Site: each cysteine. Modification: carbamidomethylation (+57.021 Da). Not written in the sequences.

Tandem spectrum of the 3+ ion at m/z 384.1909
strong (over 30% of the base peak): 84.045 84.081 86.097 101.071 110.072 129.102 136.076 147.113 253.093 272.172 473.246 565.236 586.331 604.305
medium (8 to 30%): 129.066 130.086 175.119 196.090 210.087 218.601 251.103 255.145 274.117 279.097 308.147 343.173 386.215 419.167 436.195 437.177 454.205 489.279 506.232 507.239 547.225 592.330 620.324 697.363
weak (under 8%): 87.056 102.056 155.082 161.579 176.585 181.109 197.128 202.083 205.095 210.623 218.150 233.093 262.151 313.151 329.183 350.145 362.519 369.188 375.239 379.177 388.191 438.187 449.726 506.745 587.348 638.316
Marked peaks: Imm-Q-17 84.05, Imm-L/I 86.10, Imm-N 87.06, Imm-Q 101.07, Imm-H 110.07, y1 175.12, internal SN 202.08, b4-18^2 210.09, b2 253.09, y2-17 255.15, y2 272.17, b5-18^2 274.12, internal PSQ 313.15, internal SQL 329.18, b3 350.15, y3-17 369.19, y3 386.22, b4-18 419.17, b4 437.18, y4 473.25, b5-18 547.23, b5 565.24, y5 586.33, y6-17 697.36
Putative peptide: HDPSQLSNPR (prob. 0.99)
Chemical formula: C47H75N17O17
Precursor error: -1.6 ppm
Intensity explained: 56%
Backbone bonds with an ion: 8 of 9
Observed mass: 1149.551 Da
Order not shown by the fragments: H1-D2

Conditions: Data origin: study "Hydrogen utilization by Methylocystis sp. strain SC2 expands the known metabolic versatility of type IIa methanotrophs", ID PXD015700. The sample derives from Methylocystis hydrogenophila. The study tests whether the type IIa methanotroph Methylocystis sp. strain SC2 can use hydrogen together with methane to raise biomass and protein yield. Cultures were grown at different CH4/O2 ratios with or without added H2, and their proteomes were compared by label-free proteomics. Recorded for this sample: strain: SC2; material: cells. Protease for the digest: trypsin. MS instrument: Q Exactive.